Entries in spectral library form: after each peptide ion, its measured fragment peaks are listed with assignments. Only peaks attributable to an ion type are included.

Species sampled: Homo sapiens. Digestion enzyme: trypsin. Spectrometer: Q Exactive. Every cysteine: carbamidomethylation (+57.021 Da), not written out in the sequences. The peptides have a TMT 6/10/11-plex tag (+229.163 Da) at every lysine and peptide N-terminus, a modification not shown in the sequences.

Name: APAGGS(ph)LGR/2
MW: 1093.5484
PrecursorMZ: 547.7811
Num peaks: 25
112.087 11 Imm-R-NH3
157.108 3 y1-H2O
158.092 16 y1-NH3
175.119 34 y1
215.114 5 y2-NH3
226.118 5 int. PAG
230.170 100 whole tag
232.140 5 y2
273.212 40 a1
283.140 3 int. PAGG
300.166 2 y7-H3PO4²⁺
301.207 40 b1
345.224 7 y3
398.258 2 b2
414.247 2 y4-H3PO4
441.303 3 a3
469.296 9 b3
498.792 29 parent-H3PO4²⁺
526.319 9 b4
528.289 6 y6-H3PO4
583.339 7 b5
599.326 8 y7-H3PO4
652.359 6 b6-H3PO4
696.378 49 y8-H3PO4
765.442 5 b7-H3PO4
ID confidence: 99%

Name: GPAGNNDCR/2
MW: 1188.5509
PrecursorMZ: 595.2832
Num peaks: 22
133.043 8 Imm-C(cam)
158.092 12 y1-NH3
169.097 5 int. PA
175.119 17 y1
230.170 39 whole tag
259.197 14 a1
287.192 26 b1
318.123 19 y2-NH3
335.150 100 y2
427.288 15 a3
455.282 23 b3
512.304 14 b4
547.194 6 y4-NH3
569.231 6 int. PAGNND
626.345 17 b5
712.393 7 a6
735.285 7 y6
740.388 12 b6
838.384 8 b7-NH3
855.415 21 b7
886.349 6 y8-NH3
903.372 10 y8
ID confidence: 99%

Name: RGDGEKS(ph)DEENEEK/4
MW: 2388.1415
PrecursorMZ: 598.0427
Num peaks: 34
193.639 7 b1²⁺
230.170 100 whole tag
244.157 4 y2-H2O²⁺
279.663 83 b3²⁺
367.884 4 b6³⁺
372.695 11 b5²⁺
376.275 96 y1
386.272 6 b1
426.264 5 b2-NH3
487.307 26 y2-H2O
505.317 65 y2
541.292 18 b3-NH3
542.315 9 b6-H2O²⁺
551.324 4 b6²⁺
558.319 19 b3
573.547 5 parent-H3PO4⁴⁺
573.793 8 parent-H3PO4⁴⁺ iso1
616.349 22 y3-H2O
634.361 33 y3
643.347 33 b8-H3PO4²⁺
707.867 7 b9-H3PO4²⁺
727.355 9 b5-NH3
731.376 9 y4-NH3
744.383 10 b5
748.402 22 y4
772.392 9 b10-H3PO4²⁺
829.413 9 b11-H3PO4²⁺
859.433 4 y5-H2O
860.421 5 y5-NH3
867.435 4 y11-H3PO4²⁺
877.444 7 y5
988.472 6 y6-H2O
989.466 6 y6-NH3
1006.488 9 y6
ID confidence: 99%